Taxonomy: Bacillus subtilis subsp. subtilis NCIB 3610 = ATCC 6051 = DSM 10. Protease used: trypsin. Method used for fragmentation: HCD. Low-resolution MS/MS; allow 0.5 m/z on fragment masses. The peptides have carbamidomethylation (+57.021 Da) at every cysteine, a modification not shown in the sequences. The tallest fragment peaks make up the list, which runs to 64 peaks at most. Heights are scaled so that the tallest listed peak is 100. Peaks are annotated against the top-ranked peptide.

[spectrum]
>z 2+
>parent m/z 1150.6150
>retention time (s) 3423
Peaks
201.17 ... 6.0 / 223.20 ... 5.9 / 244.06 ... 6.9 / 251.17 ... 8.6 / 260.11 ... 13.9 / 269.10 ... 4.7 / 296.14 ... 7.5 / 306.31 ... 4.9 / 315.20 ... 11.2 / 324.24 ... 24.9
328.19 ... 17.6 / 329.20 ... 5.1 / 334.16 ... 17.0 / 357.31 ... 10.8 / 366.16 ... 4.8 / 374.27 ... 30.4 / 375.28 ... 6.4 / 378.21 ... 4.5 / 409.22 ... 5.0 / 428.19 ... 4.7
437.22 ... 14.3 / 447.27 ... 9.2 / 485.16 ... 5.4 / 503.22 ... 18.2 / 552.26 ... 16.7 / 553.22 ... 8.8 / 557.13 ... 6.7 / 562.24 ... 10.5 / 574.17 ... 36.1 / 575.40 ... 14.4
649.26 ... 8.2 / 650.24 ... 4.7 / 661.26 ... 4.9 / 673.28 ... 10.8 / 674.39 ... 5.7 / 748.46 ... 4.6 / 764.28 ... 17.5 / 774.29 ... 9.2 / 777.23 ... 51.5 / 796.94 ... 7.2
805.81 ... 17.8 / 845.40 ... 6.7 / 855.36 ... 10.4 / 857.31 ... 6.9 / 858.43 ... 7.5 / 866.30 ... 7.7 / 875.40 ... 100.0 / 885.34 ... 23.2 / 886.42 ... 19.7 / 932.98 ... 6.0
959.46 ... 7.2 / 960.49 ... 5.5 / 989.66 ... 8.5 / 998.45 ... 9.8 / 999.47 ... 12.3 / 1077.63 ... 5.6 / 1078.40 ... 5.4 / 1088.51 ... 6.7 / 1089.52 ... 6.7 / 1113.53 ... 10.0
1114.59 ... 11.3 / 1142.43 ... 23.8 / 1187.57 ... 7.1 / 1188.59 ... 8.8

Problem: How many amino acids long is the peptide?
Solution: A total of 21 residues.

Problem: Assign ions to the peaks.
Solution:
mz,ion
260.11,y2 +IK
374.27,y3 +N
503.22,y4 +E
574.17,y5 +A
673.28,y6 +V
774.29,y7 +T
845.40,y8 +A
959.46,y9 +N
1088.51,y10 +E
1187.57,y11 +V
777.23,y14++ +HID
875.40,y16++ +PV
324.24,b3 +[Gln->pyro-Glu]-QLV
437.22,b4 +L
552.26,b5 +D
649.26,b6 +P
748.46,b7 +V
885.34,b8 +H
998.45,b9 +I
1113.53,b10 +D
485.16,y4-H2O
296.14,a3
409.22,a4
375.28,y3 M+1
674.39,y6 M+1
960.49,y9 M+1

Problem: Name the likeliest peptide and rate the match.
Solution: [Gln->pyro-Glu]-QLVLDPVHIDVENATVAENIK
Confidence: very high, 99%